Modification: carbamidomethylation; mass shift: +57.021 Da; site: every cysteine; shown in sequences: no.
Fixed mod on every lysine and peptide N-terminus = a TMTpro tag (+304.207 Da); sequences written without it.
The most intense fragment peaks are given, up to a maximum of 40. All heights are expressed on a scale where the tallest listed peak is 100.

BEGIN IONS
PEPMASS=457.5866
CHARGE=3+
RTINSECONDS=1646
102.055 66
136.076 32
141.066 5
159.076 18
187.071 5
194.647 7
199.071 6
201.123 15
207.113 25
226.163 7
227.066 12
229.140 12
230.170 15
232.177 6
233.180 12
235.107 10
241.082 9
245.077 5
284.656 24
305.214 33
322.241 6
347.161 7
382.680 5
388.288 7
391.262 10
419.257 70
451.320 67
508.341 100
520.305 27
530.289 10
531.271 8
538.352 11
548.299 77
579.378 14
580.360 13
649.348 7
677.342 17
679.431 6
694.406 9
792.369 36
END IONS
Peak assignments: y1 +K (451.32); y1++ (226.16); y2 +G (508.34); y3 +A (579.38); y4 +D (694.41); b1 +N (419.26); b2 +E (548.30); b3 +E (677.34); b4 +D (792.37); b2-H2O (530.29); b2-NH3 (531.27); a1 (391.26); a2 (520.31); a3 (649.35); int DA-CO (159.08); int DA (187.07); int ED-H2O (227.07); int ED (245.08); E immonium (102.06); cleaved tag (305.21)
Leading candidate: NEEDAGK - 0.99
PTMs: only the fixed ones
Monoisotopic mass: 1369.7335 Da
Precursor mass error: +3.3 ppm
Matched intensity: 72%
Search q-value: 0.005
From protein: Heterogeneous nuclear ribonucleoprotein A/B (HNRNPAB, Q99729)
Taxon: Homo sapiens
Measured neutral mass: 1369.738 Da
Order not fixed by the main ion series: none

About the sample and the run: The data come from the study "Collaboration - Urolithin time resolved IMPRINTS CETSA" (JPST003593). The sample was obtained from Homo sapiens. Proteolysis: trypsin. Instrument: Q Exactive; fragmentation: HCD.